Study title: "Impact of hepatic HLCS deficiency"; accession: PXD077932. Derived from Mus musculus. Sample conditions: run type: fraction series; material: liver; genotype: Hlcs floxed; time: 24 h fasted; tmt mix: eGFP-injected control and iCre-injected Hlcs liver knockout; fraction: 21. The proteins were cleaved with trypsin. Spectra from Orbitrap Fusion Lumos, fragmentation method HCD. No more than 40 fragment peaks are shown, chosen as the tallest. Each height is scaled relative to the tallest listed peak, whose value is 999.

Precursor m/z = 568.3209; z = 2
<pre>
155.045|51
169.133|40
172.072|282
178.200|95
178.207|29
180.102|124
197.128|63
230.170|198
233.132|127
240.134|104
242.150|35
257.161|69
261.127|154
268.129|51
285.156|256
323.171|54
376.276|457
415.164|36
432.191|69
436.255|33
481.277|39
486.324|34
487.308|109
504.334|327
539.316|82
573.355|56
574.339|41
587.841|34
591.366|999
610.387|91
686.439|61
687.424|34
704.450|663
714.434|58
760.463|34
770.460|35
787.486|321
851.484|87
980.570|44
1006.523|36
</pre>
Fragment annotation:
- 376.276: y1 +K[TMT6plex]
- 504.334: y2 +Q
- 591.366: y3 +S
- 704.450: y4 +L
- 851.484: y5 +M[Oxidation]
- 172.072: b2 +GN
- 285.156: b3 +I
- 432.191: b4 +M[Oxidation]
- 486.324: y2-18
- 487.308: y2-17
- 573.355: y3-18
- 574.339: y3-17
- 686.439: y4-18
- 687.424: y4-17
- 787.486: y5-64
- 155.045: b2-17
- 268.129: b3-17
- 415.164: b4-17
- 481.277: b5-64
- 257.161: a3
- 233.132: int IM[Oxidation]-28
- 261.127: int IM[Oxidation]
- 230.170: cleaved tag
Possible identities:
1. GNIM[Oxidation]LSQK[TMT6plex] - 0.99
Modifications: oxidation on M4 and a TMT 6/10/11-plex tag on K8; Elemental formula: C45[13C]4H87N12[15N]O15S; Calculated mass: 1134.6270 Da; Precursor mass error: +0.2 ppm; Intensity explained: 82%; Cleavages seen: 6 of 7; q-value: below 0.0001; Species: Mus musculus; Stretches of unproven order: G1-N2